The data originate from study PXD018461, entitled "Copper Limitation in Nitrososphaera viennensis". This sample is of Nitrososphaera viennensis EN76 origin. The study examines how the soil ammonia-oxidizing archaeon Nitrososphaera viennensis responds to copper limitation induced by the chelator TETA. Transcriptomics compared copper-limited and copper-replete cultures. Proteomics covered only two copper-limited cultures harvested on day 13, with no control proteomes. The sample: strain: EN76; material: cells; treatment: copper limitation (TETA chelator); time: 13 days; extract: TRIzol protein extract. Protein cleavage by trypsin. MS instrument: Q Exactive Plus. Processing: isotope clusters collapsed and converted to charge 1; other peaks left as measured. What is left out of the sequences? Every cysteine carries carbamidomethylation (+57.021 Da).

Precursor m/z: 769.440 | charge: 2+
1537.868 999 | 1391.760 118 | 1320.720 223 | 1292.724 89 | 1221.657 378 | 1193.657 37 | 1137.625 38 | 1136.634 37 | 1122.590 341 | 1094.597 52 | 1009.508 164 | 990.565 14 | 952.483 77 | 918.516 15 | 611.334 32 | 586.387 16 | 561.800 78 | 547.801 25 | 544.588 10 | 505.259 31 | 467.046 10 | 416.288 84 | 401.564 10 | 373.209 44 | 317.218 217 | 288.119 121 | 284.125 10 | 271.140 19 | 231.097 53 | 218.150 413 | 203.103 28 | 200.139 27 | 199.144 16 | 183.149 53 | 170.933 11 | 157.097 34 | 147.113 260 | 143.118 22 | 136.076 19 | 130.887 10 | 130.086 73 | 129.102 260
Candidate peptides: {"GVNPDRALEGIVVAK": 0.99}
Formula: C67H116N20O21
Calculated monoisotopic mass: 1536.8624 Da
Explained intensity: 88%
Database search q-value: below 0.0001
Protein match: DNA repair and recombination protein RadA (radA3, A0A060HNS0)
Neutral mass: 1536.865 Da
Fragment annotation: 129.102 a(2), 130.086 y(1)-NH3, 147.113 y(1), 157.097 b(2), 199.144 VV internal, 200.139 y(2)-H2O, 218.150 y(2), 271.140 b(3), 317.218 y(3), 416.288 y(4), 505.259 b(10)²⁺, 561.800 b(11)²⁺, 586.387 y(6), 611.334 b(12)²⁺, 952.483 b(9), 1009.508 b(10), 1094.597 a(11), 1122.590 b(11), 1193.657 a(12), 1221.657 b(12), 1292.724 a(13), 1320.720 b(13), 1391.760 b(14), 1537.868 precursor